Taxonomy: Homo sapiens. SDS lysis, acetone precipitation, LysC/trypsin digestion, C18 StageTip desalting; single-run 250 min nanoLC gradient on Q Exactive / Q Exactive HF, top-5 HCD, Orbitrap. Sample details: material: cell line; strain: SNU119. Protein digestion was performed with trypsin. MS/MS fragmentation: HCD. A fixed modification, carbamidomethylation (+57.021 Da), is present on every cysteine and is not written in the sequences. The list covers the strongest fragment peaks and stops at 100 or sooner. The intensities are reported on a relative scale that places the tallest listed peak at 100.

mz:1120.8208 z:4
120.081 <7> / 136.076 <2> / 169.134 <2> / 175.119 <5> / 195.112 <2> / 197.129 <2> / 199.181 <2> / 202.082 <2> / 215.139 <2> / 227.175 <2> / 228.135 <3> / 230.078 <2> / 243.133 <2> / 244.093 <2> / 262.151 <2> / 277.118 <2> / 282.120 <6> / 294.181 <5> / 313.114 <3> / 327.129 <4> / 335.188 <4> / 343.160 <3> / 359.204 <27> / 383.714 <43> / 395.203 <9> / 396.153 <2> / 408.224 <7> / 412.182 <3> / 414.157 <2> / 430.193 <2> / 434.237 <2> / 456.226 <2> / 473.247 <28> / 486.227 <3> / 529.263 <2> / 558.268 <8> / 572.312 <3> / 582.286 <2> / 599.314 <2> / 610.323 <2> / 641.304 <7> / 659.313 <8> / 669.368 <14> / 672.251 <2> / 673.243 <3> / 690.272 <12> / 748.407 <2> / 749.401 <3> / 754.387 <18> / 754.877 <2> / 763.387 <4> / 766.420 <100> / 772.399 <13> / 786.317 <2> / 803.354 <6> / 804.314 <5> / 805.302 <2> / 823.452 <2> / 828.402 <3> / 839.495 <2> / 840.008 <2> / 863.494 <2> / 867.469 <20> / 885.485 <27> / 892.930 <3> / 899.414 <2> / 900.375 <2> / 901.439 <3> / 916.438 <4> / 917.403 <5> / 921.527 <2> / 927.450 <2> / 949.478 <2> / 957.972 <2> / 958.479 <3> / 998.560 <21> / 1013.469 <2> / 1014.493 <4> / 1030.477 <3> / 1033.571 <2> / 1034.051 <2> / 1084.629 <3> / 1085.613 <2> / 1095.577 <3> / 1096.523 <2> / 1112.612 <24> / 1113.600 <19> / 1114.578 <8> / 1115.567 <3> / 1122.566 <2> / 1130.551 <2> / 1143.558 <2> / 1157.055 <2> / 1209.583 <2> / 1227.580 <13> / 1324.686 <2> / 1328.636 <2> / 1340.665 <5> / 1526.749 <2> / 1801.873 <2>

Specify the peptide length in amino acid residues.
Length: 40 residues.

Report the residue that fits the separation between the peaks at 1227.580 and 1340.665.
That is a gap of 113.085, so it matches leucine or isoleucine (L/I) (residue mass 113.084).

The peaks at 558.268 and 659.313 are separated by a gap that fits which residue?
The distance between the peaks is 101.045, which fits the residue mass of threonine (T), 101.048.

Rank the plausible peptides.
[+43.0058]-THLYTLILNPDNSFEILVDQSVVNSGNLLNDMTPPVNPSR (99%)

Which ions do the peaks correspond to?
120.081 immonium F, 136.076 immonium Y, 169.134 int. PV-CO, 175.119 y1, 195.112 int. PP, 197.129 int. PV, 199.181 int. LI-CO, 202.082 int. NS, 215.139 int. TL, 227.175 int. LI, 228.135 int. LN, 230.078 int. DN, 243.133 int. EI, 244.093 int. DQ, 262.151 y2, 277.118 int. FE, 282.120 b2, 294.181 int. PPV, 327.129 int. NPD, 335.188 y6^2, 343.160 int. VDQ, 359.204 y3, 383.714 y7^2, 395.203 b3, 408.224 int. PPVN, 430.193 int. VDQS, 434.237 y8^2, 473.247 y4, 558.268 b4, 572.312 y5, 641.304 b5-H2O, 659.313 b5, 669.368 y6, 690.272 int. PDNSFE, 748.407 y7-H2O, 749.401 y7-NH3, 754.387 b6-H2O, 754.877 b13-NH3^2, 763.387 b13^2, 766.420 y7, 772.399 b6, 828.402 b14-NH3^2, 867.469 y8, 885.485 b7, 892.930 b15-NH3^2, 901.439 b15^2, 949.478 b16-NH3^2, 998.560 b8, 1095.577 b9-NH3, 1112.612 b9, 1227.580 y11, 1324.686 b11, 1340.665 y12, 1801.873 b15

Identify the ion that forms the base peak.
m/z 766.420 is assigned as y7, that is, the last 7 residues (PPVNPSR), charge 1+.

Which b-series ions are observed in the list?
b2, b3, b4, b5, b6, b7, b8, b9, b11, b13 and b15.

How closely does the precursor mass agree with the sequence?
Error in ppm: +3.6 (calculated m/z 1120.8168).